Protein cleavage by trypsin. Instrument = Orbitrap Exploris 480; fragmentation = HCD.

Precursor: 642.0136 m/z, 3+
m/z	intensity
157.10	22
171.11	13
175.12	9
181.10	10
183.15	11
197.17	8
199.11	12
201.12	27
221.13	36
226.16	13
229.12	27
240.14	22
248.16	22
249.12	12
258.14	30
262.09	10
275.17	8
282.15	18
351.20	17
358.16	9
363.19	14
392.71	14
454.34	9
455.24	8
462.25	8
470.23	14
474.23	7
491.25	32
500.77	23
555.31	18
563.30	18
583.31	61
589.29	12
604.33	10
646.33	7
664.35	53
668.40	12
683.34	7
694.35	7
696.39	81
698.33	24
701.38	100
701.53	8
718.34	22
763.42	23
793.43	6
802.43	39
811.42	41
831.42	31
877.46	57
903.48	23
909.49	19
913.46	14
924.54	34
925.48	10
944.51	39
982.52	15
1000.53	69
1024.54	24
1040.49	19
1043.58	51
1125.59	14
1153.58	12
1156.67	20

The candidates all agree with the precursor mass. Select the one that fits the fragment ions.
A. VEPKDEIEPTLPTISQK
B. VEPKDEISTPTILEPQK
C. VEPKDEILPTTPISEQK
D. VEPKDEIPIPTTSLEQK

Candidate C: VEPKDEILPTTPISEQK. Matched b and y ion counts: 4 for A, 4 for B, 12 for C and 6 for D.

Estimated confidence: very high
Labelled peaks: a2 = 201.12 | b2 = 229.12 | y2-NH3 = 258.14 | y2 = 275.17 | y6++ = 351.20 | DEI internal = 358.16 | y7-H2O++ = 392.71 | EPKD internal = 470.23 | y4 = 491.25 | y9++ = 500.77 | PKDEI internal = 583.31 | y5 = 604.33 | PKDEIL internal = 696.39 | b6 = 698.33 | y6 = 701.38 | y7 = 802.43 | b7 = 811.42 | y8 = 903.48 | y9-H2O = 982.52 | y9 = 1000.53